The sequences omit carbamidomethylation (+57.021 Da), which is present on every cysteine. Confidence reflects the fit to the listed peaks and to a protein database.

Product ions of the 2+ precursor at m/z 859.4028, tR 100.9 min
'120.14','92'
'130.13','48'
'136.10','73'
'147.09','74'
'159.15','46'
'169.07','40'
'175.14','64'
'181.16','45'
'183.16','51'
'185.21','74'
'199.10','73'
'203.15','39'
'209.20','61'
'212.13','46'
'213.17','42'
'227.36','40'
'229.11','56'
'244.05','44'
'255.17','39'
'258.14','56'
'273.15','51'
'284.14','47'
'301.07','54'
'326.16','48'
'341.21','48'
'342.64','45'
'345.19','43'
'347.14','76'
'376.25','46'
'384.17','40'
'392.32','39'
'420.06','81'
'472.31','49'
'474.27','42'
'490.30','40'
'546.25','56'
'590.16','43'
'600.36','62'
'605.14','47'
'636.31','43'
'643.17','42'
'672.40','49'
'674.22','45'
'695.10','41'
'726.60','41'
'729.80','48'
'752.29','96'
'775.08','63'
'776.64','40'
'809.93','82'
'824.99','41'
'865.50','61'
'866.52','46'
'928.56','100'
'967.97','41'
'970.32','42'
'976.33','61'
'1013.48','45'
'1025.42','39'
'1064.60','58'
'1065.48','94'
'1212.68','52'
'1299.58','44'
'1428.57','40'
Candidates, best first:
1. [Acetyl]-M[Oxidation]TESFAQLFEESLK (prob. 0.99)
PTMs: acetylation on the N-terminus and oxidation on M1
Molecular formula: C76H116N16O27S
Calculated mass: 1716.7917 Da
Measured neutral mass: 1716.791 Da
Peak identities:
imm. F	120.14
y1	147.09
y3	347.14
b3	420.06
y5	605.14
y6	752.29
y7	865.50
y9	1064.60

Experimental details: Species sampled: Salmonella phage SPN3US. Sample conditions: material: cells; medium: M9CA medium with glucose. Protease: trypsin. Spectra were acquired on Orbitrap Fusion Lumos. Low-resolution MS/MS; allow 0.5 m/z on fragment masses.